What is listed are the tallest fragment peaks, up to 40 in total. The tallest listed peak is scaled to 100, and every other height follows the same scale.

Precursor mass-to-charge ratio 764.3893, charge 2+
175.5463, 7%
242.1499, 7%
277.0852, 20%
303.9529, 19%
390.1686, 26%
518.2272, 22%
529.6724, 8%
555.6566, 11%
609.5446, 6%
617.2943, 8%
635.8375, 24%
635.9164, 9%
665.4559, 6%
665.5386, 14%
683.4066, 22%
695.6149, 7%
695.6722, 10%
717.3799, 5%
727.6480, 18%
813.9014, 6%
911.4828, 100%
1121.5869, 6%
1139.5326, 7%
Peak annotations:
* 717.3799 = y7
* 911.4828 = y9 +PP
* 277.0852 = b2 +M[+15.9949]E
* 390.1686 = b3 +I
* 518.2272 = b4 +Q
* 617.2943 = b5 +V
* 1121.5869 = y11-NH3
* 242.1499 = int IQ
Plausible peptides: {"M[+15.9949]EIQVPPSPTDVAK": "90%"}
Formula: C66H110N16O23S
Monoisotopic mass: 1526.7650 Da
Bond coverage: 5 of 13
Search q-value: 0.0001
Source protein: Rho GTPase-activating protein 21 (Arhgap21, Q6DFV3)
Residues: 242-255
Observed mass: 1526.764 Da

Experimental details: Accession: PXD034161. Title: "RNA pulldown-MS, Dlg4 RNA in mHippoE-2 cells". The sample material stems from Mus musculus. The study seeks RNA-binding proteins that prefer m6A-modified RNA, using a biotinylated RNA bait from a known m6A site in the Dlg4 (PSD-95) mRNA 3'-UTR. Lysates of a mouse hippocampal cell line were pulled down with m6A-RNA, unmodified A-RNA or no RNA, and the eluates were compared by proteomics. Sample conditions: strain: mHippoE-2; material: hippocampal cell line lysate; extract: RNA pulldown, streptavidin-agarose, biotin elution. The protease here was trypsin. Which instrument? Q Exactive HF.